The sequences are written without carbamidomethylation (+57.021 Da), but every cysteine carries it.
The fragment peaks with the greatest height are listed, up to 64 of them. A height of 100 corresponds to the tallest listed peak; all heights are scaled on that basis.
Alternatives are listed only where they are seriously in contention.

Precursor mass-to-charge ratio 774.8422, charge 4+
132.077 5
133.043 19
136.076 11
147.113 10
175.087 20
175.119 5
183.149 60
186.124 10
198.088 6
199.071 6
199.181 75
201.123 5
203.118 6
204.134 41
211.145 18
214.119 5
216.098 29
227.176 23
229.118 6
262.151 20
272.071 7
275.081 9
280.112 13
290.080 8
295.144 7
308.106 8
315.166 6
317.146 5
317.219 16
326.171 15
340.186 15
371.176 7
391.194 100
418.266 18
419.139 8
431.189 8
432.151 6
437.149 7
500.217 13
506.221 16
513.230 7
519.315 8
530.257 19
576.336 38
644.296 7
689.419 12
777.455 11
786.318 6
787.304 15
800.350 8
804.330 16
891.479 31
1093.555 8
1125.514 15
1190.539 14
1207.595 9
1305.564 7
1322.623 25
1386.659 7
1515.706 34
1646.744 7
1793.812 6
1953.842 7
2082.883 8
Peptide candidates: {"TNTNVNCPIECFMPLDVQADRDDSRE": "99%"}
Mods: only the fixed ones; Calculated mass: 3095.3383 Da; Backbone bonds with an ion: 15 of 25; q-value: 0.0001; From protein: Fibronectin (FN1, Q28377); Taxon: Equus caballus; Order taken from the database: T1-N2, P8-I9, P14-L15, V17-D22, S24-E26
Ions assigned:
391.194,y3
1515.706,y13
216.098,b2
133.043,imm(C(cam))
530.257,b5
804.330,b7
506.221,y4
787.304,b7-NH3
340.186,internal PIE
326.171,internal PLD
1190.539,y10
500.217,internal CPIE
431.189,b4
2082.883,y17
419.139,internal ECF-H2O
371.176,internal CPI
1646.744,y14
644.296,b6
1953.842,y16
437.149,internal ECF
513.230,b5-NH3
1305.564,y11
199.071,b2-NH3
1793.812,y15
198.088,b2-H2O
786.318,b7-H2O
315.166,internal TNV
317.146,b3

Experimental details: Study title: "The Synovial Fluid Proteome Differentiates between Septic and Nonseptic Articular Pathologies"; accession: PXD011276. Sample species: Equus caballus. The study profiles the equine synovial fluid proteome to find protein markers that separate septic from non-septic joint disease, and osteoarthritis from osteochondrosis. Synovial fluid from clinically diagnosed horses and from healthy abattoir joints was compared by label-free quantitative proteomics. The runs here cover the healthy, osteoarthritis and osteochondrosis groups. Sample details: material: synovial fluid; health: healthy; collection: post mortem, abattoir; extract: ProteoMiner low-abundance protein enrichment, on-bead tryptic digest. Digested with trypsin. Data were collected on Q Exactive.